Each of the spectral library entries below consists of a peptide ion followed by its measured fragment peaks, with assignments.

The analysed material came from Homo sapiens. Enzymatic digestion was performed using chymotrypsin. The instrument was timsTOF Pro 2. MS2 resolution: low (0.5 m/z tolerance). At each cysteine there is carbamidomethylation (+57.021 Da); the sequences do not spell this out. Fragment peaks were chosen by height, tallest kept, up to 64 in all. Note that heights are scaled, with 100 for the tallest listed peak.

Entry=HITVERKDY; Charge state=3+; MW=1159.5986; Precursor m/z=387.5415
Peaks
(223.19 44) [a2]|(251.18 37) [b2]|(290.19 20)|(295.21 9)|(315.21 7)|(327.21 8)|(328.72 7)|(352.23 20) [b3]
(356.20 9)|(372.24 39)|(372.57 10)|(377.25 14)|(381.90 8) [parent-H2O 3+]|(405.24 8) [y6 2+]|(405.75 8)|(414.27 10)
(425.23 13) [y3]|(432.79 12) [b7 2+]|(433.29 13)|(455.76 30) [y7 2+]|(456.26 11)|(482.29 8)|(489.30 24)|(490.30 40) [b8 2+]
(490.79 26)|(491.30 9)|(499.30 94)|(499.80 50)|(500.30 34)|(503.32 8) [y8-H2O 2+]|(512.27 13)|(512.30 22) [y8 2+]
(512.80 16)|(517.81 11)|(529.30 16)|(547.31 11)|(564.30 9) [y4-NH3]|(599.38 9)|(614.38 34)|(615.39 14)
(616.39 14)|(628.37 11)|(646.36 7)|(646.38 11)|(657.42 9)|(664.36 8)|(693.33 12) [y5-NH3]|(710.36 80) [y5]
(711.37 19) [y5 isotope]|(712.37 12)|(727.46 13)|(729.40 75)|(730.40 29)|(747.41 100)|(748.42 26)|(809.42 34) [y6]
(810.43 10) [y6 isotope]|(842.48 18)|(847.45 7) [b7-NH3]|(860.49 40)|(861.49 19)|(910.46 51) [y7]|(911.46 21) [y7 isotope]|(912.47 11)
$$$$
Assignment confidence: 0.99

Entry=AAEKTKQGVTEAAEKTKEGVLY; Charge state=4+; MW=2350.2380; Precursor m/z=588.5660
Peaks
(295.20 57) [y2]|(316.16 33)|(443.29 29)|(443.79 26)|(457.79 24)|(485.80 63)|(499.30 29)|(501.29 41) [b5]
(508.05 63) [b10 2+]|(508.30 55)|(523.81 44)|(536.32 100)|(536.57 80)|(536.82 55)|(537.08 27)|(558.33 33)
(572.33 35) [b11 2+]|(572.82 28)|(579.33 29)|(579.82 37)|(584.58 31)|(585.36 23)|(607.84 40) [b12 2+]|(629.37 28)
(629.38 28) [b6]|(643.36 30)|(643.40 30) [b13 2+]|(654.37 29)|(669.37 30) [y12 2+]|(677.05 60)|(677.39 63)|(677.72 35)
(680.71 33)|(681.05 26)|(686.38 81)|(686.72 100)|(687.05 72)|(687.39 29)|(691.05 27)|(700.39 25)
(707.88 38) [b14 2+]|(714.74 42)|(715.08 36)|(715.42 31)|(720.39 29)|(724.07 48)|(724.41 54)|(724.74 51)
(731.41 30)|(737.08 41)|(737.41 69) [y20 3+]|(737.74 28)|(756.47 24)|(761.42 35)|(772.43 35)|(797.93 40) [y15 2+]
(809.45 28) [y7]|(815.44 30)|(841.49 27)|(843.47 24)|(844.47 30)|(914.50 51)|(919.47 28) [y8-H2O]|(971.53 28)
$$$$
Assignment confidence: 0.99